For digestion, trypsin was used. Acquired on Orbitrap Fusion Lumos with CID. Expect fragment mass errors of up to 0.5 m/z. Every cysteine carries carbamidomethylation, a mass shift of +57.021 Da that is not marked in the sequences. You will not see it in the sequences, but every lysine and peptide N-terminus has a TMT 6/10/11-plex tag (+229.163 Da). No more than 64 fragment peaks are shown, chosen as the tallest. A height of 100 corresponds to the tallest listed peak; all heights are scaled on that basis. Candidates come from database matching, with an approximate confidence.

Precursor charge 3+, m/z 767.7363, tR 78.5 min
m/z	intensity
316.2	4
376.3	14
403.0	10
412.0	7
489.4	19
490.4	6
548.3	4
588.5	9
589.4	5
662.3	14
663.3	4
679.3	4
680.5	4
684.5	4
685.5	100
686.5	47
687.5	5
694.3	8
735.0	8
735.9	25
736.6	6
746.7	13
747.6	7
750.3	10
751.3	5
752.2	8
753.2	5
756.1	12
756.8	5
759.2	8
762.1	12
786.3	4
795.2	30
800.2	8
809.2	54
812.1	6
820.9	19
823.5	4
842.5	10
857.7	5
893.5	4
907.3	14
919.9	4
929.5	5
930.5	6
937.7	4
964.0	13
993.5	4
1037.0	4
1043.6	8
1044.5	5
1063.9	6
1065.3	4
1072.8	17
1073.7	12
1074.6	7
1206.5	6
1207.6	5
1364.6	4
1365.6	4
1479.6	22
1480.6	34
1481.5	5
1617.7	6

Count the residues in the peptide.
A total of 17 residues.

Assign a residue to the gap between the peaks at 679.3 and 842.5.
A gap of 163.2 fits tyrosine (Y), residue mass 163.1.

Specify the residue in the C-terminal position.
It is lysine (K).

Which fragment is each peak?
376.3,y1+ +K
489.4,y2+ +I
588.5,y3+ +V
685.5,y4+ +P
412.0,y5++ +H
937.7,y6+ +D
812.1,y13++
919.9,y15++ +TN
679.3,b4+
842.5,b5+ +Y
929.5,b6+ +S
1043.6,b8+ +GG
1206.5,b9+ +Y
1364.6,b11+ +SA
1479.6,b12+ +D
809.2,b13++ +H
857.7,b14++ +P
907.3,b15++ +V
662.3,b4-NH3+ or y16+++
762.1,prec-H2O+++
490.4,y2+ isotope
589.4,y3+ isotope
686.5,y4+ isotope
1044.5,b8+ isotope
1207.6,b9+ isotope
1365.6,b11+ isotope

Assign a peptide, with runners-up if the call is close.
SFTNYSGGYSADHPVIK - 0.99

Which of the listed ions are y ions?
y1, y2, y3, y4, y5, y6, y13 and y15.

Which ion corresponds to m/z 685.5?
The m/z 685.5 peak is y4+, meaning the last 4 residues (PVIK), charge 1+.

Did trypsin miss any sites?
No missed sites.

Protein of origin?
Ubiquitin-protein ligase E3C (UBE3C, Q15386), residues 978 to 994.